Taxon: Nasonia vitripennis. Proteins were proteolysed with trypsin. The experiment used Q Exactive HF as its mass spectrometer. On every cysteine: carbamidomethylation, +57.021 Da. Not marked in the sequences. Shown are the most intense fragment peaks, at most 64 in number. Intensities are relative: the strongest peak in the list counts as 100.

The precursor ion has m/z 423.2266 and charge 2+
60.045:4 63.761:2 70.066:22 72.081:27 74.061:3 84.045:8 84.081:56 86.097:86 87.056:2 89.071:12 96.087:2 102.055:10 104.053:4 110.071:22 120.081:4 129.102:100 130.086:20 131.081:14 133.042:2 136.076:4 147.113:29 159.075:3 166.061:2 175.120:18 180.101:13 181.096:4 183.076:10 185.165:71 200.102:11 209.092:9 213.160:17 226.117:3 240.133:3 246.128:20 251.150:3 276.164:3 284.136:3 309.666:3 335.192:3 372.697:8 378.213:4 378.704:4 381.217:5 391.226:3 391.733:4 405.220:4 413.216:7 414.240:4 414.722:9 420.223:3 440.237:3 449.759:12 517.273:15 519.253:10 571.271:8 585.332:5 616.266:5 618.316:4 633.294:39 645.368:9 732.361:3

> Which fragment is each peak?
72.081	imm. V
74.061	imm. T
84.045	imm. Q-NH3
86.097	imm. L/I
87.056	imm. N
175.120	y(1)
185.165	a(2)
213.160	b(2)
519.253	y(4)
616.266	y(5)-NH3
633.294	y(5)
732.361	y(6)

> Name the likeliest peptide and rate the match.
LVNTQDR - strong

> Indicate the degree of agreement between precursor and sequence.
Since the calculated m/z is 423.2274, the error works out to -1.9 ppm.

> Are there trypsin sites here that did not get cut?
None were missed.